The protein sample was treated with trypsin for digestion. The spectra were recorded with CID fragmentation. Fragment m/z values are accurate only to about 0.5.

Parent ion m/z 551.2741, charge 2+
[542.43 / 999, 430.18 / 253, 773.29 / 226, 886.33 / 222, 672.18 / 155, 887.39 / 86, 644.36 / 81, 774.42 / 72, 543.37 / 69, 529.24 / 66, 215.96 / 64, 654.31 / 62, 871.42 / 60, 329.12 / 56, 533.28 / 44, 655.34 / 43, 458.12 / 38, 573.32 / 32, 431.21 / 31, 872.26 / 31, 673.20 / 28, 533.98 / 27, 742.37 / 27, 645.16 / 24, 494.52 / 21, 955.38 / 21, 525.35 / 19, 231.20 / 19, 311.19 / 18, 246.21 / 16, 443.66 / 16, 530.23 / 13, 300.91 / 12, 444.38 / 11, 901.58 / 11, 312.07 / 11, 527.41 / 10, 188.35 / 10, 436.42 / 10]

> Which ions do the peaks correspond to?
430.18 [y4]; 529.24 [y5 +V]; 644.36 [y6 +D]; 773.29 [y7 +E]; 886.33 [y8 +L]; 215.96 [b2 +NT]; 329.12 [b3 +L]; 458.12 [b4 +E]; 573.32 [b5 +D]; 672.18 [b6 +V]; 955.38 [b9 +PAD]; 654.31 [b6-H2O]; 542.43 [precursor-H2O(2+)]; 431.21 [y4 iso1]; 530.23 [y5 iso1]; 645.16 [y6 iso1]; 673.20 [b6 iso1]; 774.42 [y7 iso1]; 887.39 [y8 iso1]

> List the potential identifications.
NTLEDVPADK (99%)

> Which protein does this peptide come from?
Spore germination protein YaaH (SAMN02745229_01391, A0A1M5XXX9, Butyrivibrio fibrisolvens), residues 460 to 469.

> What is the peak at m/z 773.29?
The peak at m/z 773.29 is assigned to y7, which represents the last 7 residues (EDVPADK), charge 1+.